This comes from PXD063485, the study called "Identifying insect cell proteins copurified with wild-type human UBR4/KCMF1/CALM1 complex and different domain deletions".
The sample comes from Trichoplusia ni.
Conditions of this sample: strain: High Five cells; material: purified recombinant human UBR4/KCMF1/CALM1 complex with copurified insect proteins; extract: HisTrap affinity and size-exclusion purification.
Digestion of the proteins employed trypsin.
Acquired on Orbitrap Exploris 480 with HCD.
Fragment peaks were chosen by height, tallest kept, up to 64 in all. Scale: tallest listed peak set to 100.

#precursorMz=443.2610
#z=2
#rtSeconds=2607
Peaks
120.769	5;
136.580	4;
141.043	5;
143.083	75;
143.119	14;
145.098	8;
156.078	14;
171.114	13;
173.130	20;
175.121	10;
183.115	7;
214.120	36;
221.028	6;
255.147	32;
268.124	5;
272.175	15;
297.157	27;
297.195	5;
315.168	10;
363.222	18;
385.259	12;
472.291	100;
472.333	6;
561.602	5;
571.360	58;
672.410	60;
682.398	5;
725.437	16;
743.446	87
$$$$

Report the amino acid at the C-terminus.
That is arginine (R).

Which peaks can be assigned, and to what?
y1 +R 175.12, y2 +P 272.18, y3 +L 385.26, y4 +S 472.29, y5 +V 571.36, y6 +T 672.41, y7 +A 743.45, b1 +(carb)-V 143.08, b2 +A 214.12, b3 +T 315.17, y2-NH3 255.15, y7-H2O 725.44, y7-H2O++ 363.22, b3-H2O 297.16

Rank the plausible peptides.
(carb)-VATVSLPR - fairly confident

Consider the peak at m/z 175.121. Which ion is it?
You are looking at y1 at m/z 175.121, which corresponds to the last residue (R), charge 1+.

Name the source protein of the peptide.
Trypsin (P00761, Sus scrofa), residues 108 to 115.

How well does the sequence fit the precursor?
Against the calculated m/z of 443.2613, the error is -0.6 ppm.

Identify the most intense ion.
m/z 472.291 is identified as y4, representing the last 4 residues (SLPR), charge 1+.